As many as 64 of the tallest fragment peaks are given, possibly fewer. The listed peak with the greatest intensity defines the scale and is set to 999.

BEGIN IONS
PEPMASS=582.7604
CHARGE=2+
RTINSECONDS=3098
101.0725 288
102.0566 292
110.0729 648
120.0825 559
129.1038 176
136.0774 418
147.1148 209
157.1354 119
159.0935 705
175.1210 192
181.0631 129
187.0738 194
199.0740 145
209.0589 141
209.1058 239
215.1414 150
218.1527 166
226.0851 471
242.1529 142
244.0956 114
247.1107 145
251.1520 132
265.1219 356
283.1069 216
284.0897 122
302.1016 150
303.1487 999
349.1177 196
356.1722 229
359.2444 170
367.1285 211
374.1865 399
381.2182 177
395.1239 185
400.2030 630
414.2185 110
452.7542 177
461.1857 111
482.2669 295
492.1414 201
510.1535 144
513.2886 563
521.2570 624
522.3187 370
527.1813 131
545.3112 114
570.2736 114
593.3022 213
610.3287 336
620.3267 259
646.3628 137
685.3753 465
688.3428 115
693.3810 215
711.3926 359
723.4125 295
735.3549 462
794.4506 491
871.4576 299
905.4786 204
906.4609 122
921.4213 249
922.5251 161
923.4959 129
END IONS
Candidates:
1. ENGEDVFAHF (almost certain)
Mods: none; Formula: C52H69N13O18; Cleavages seen: 6 of 9; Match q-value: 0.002; Species: Leuconostoc gelidum
Ions assigned: 303.1487 is y2 +HF; 374.1865 is y3 +A; 521.2570 is y4 +F; 620.3267 is y5 +V; 735.3549 is y6 +D; 921.4213 is y8 +GE; 244.0956 is b2 +EN; 226.0851 is b2-H2O; 283.1069 is b3-H2O; 284.0897 is b3-NH3; 527.1813 is b5-H2O; 102.0566 is a1; 302.1016 is internal GED; 110.0729 is imm(H); 120.0825 is imm(F)

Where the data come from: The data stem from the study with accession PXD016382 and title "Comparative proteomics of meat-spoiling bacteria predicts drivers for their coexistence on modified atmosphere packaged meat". Sample conditions: material: bacterial cells; medium: meat simulation medium; time: exponential growth phase. Enzyme: trypsin. Spectra were recorded on Q Exactive HF-X using HCD fragmentation.